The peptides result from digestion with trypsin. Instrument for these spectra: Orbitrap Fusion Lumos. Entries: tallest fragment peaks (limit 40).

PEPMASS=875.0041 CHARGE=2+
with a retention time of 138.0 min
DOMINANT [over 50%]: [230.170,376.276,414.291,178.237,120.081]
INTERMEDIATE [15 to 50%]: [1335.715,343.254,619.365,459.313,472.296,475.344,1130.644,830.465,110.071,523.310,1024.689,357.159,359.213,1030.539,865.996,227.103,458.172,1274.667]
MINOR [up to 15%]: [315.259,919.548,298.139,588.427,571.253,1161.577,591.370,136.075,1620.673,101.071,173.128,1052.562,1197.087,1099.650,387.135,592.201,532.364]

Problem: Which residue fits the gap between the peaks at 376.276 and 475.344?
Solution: The step is 99.068; valine (V) has residue mass 99.068 and matches it.

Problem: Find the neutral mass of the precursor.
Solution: Multiplying (m/z − 1.00728) by 2 gives a neutral mass of 1747.994 Da.

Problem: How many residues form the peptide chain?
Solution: Residues: 12.

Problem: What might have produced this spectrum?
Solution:
1. [+229.1629]-LAPGFDAEMIVK[+229.1629] | secure

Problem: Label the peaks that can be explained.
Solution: 376.276 y1 +K[+229.1629], 475.344 y2 +V, 588.427 y3 +I, 919.548 y6 +AEM, 1335.715 y10, 343.254 b1 +[+229.1629]-L, 414.291 b2 +A, 830.465 b6, 1030.539 b8 +AE, 1161.577 b9 +M, 1274.667 b10 +I, 315.259 a1, 865.996 p-H2O 2+, 120.081 immonium F, 230.170 intact tag

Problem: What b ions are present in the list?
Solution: b1, b2, b6, b8, b9 and b10.